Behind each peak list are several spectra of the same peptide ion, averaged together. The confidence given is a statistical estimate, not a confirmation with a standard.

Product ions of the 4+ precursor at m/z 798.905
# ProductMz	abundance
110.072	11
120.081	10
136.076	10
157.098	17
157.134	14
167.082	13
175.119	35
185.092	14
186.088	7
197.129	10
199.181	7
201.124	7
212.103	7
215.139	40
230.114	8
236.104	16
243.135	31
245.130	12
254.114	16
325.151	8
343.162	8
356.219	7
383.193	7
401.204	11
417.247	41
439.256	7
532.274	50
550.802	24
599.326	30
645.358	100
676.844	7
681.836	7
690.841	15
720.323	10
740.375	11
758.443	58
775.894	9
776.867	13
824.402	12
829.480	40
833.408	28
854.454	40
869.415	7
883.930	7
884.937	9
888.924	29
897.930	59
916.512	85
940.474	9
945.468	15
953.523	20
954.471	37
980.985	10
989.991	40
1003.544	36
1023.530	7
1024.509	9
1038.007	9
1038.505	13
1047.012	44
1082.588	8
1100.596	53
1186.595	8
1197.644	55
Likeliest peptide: ELLTQMGHLYGHVADELANPSSAILDIER
Probability: 99%
Modified residues: none; Chemical formula: C139H222N38O46S; Theoretical neutral mass: 3191.5921 Da; Share of listed intensity explained: 76%; Order not fixed by the main ion series: E1-L2, T4-L9, G11-H12, I27-E28
Peak labels: {"175.119": "y1", "417.247": "y3", "532.274": "y4", "645.358": "y5", "758.443": "y6", "829.480": "y7", "916.512": "y8", "1003.544": "y9", "1100.596": "y10", "550.802": "y10^2+", "243.135": "b2", "356.219": "b3", "1023.530": "b9", "1186.595": "b10", "690.841": "b12^2+", "740.375": "b13^2+", "775.894": "b14^2+", "833.408": "b15^2+", "897.930": "b16^2+", "954.471": "b17^2+", "989.991": "b18^2+", "1047.012": "b19^2+", "1082.588": "y10-H2O", "439.256": "b4-H2O", "681.836": "b12-H2O^2+", "824.402": "b15-H2O^2+", "888.924": "b16-H2O^2+", "945.468": "b17-H2O^2+", "980.985": "b18-H2O^2+", "1038.007": "b19-H2O^2+", "1038.505": "b19-NH3^2+", "215.139": "a2", "157.098": "int. PS-CO", "167.082": "int. PS-H2O", "185.092": "int. PS", "186.088": "int. AN", "212.103": "int. NP", "230.114": "int. TQ", "343.162": "int. PSSA", "110.072": "Imm-H", "136.076": "Imm-Y"}

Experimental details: Biological source: Escherichia coli. Fragmentation was done with HCD.